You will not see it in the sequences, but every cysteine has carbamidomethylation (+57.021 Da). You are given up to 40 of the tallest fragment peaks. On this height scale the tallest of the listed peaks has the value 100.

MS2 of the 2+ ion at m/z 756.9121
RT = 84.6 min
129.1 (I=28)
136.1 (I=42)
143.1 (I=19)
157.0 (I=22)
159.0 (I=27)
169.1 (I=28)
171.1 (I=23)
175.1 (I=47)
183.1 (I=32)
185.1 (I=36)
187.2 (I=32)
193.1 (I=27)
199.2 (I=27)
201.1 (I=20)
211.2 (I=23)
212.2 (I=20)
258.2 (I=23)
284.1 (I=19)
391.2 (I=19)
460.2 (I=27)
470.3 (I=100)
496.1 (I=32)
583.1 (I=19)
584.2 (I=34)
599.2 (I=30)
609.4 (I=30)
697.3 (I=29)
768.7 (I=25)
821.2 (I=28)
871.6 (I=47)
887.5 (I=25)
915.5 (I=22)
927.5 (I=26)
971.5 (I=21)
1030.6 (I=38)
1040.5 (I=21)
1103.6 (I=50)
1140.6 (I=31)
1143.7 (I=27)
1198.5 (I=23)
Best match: GLAGALDFANIPPTR (high, 99%)
Modified residues: none
Molecular formula: C68H109N19O20
Precursor mass error: +0.0 ppm
Explained intensity: 32%
Bond coverage: 8 of 14
Measured neutral mass: 1511.810 Da
Residues the ladder does not order: G1-L2, A3-A5, F8-A9, N10-I11, P13-T14
Marked peaks: 143.1: a2, 157.0: y1-H2O, 171.1: b2, 175.1: y1, 258.2: y2-H2O, 470.3: y4, 697.3: y6, 915.5: y8, 1030.6: y9, 1140.6: b12, 1143.7: y10

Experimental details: The sample material stems from Mycolicibacterium smegmatis. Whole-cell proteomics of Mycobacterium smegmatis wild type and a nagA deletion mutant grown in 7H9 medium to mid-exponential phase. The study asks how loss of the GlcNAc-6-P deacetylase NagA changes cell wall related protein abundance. Conditions of this sample: material: whole cells; medium: Middlebrook 7H9; time: mid-exponential phase (OD600 0.8); genotype: nagA deletion mutant. The sample was digested using trypsin. Run on Orbitrap Fusion. Fragments were measured at unit resolution, so match them within 0.5 m/z.